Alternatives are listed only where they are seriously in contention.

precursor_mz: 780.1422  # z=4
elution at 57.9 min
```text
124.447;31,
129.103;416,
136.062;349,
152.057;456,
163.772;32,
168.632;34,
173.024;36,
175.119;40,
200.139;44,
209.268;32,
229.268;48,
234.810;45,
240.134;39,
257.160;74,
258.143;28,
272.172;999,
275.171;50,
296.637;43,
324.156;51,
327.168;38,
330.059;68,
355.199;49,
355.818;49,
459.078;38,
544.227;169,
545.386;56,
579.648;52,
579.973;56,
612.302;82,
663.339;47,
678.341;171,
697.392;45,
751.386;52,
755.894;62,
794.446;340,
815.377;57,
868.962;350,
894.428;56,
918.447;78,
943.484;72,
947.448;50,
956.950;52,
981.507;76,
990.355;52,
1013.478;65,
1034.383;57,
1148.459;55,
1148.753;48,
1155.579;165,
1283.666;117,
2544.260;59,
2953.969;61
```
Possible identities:
#1 KQQQLEEEAAKPPEPEKPVS(ph)PPPVEQK [high, 90%]
Molecular formula: C134H218N35O48P
Explained intensity: 33%
Bond coverage: 7 of 26
Protein: Nuclear receptor corepressor 1 (NCOR1, O75376)
Protein's organism: Homo sapiens
Identified fragments: 275.17 y2; 697.39 y6; 794.45 y7; 612.30 y16+++; 257.16 b2; 1013.48 b8; 1155.58 b10; 1283.67 b11; 129.10 y1-H2O; 258.14 y2-NH3; 868.96 y16-H3PO4++; 240.13 b2-NH3; 324.16 int(PPE); 355.20 int(PEK)

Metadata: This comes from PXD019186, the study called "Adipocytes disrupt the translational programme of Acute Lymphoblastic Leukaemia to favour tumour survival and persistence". The sample derives from Homo sapiens. The study asks how bone marrow adipocytes change the signalling of acute lymphoblastic leukaemia cells. Nalm-6 cells were co-cultured with 3T3-L1 adipocytes or pre-adipocytes for 24 or 72 h, then profiled by label-free phosphoproteomics. There were two biological replicates per condition, each injected twice. The proteins had been digested by trypsin. Spectra were acquired on Q Exactive.